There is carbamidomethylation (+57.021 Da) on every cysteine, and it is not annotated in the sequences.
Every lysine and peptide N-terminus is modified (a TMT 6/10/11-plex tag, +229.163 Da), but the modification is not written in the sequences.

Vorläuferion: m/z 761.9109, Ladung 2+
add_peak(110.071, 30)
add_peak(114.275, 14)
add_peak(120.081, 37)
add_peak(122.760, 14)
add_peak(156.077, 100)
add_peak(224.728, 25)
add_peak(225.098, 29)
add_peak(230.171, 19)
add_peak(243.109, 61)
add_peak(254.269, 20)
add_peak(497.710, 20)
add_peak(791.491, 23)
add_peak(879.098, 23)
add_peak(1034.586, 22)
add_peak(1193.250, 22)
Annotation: y1 156.077; y2 243.109; b5 791.491; b7 1034.586; y2-H2O 225.098; H immonium 110.071; F immonium 120.081; tag ion 230.171
Rank 1: IFSTLNEFVSH (75%)
Measured neutral mass: 1521.807 Da

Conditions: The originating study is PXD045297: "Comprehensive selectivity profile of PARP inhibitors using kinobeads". This sample is of Homo sapiens origin. The sample: material: lysate mix of HEK293, K-562, HepG2 cells and placenta; method: kinobeads pull-down, TMT labelled. Digestion enzyme: trypsin.